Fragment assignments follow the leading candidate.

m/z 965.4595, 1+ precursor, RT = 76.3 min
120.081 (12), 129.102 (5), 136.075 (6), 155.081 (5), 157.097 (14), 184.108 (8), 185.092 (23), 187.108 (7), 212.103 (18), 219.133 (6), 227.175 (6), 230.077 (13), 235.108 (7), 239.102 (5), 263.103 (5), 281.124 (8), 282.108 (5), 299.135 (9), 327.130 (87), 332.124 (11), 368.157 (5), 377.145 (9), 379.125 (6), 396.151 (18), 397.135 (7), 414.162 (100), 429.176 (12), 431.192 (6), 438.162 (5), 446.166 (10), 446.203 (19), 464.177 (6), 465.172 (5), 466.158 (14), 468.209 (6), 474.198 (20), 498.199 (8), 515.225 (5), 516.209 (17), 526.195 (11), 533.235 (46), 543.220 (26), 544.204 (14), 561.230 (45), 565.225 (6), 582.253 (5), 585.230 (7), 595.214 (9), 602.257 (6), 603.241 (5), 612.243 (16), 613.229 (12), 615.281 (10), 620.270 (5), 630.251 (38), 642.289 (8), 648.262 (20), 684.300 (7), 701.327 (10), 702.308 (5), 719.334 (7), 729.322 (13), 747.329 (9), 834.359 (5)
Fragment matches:
* 219.133 = y_2 +SL
* 185.092 = b_2 +SP
* 299.135 = b_3 +N
* 414.162 = b_4 +D
* 561.230 = b_5 +F
* 648.262 = b_6 +S
* 747.329 = b_7 +V
* 834.359 = b_8 +S
* 396.151 = b_4-H2O
* 397.135 = b_4-NH3
* 543.220 = b_5-H2O
* 544.204 = b_5-NH3
* 630.251 = b_6-H2O
* 729.322 = b_7-H2O
* 157.097 = a_2
* 533.235 = a_5
* 620.270 = a_6
* 719.334 = a_7
* 184.108 = int(PN-CO)
* 187.108 = int(SV)
* 212.103 = int(PN)
* 230.077 = int(ND)
* 235.108 = int(FS)
* 263.103 = int(DF)
* 327.130 = int(PND)
* 377.145 = int(NDF)
* 464.177 = int(NDFS)
* 474.198 = int(PNDF)
* 120.081 = imm(F)
Likeliest peptide: SPNDFSVSL
Probability correct: 99%
Modified residues: none
Calculated monoisotopic mass: 964.4502 Da
Bonds covered: 7 of 8
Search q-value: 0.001
From protein: SH2/SH3 adapter protein NCK1 (NCK1, P16333)
Position in protein: 313-321
Organism: Homo sapiens
Residues the ladder does not order: S1-P2

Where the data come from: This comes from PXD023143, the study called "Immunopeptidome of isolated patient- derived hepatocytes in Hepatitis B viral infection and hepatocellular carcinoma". Source organism: Homo sapiens. Sample conditions: extract: HLA-I bound peptides (immunoprecipitation). There was no protease digestion in this experiment. Instrument: Orbitrap Fusion Lumos; fragmentation: HCD.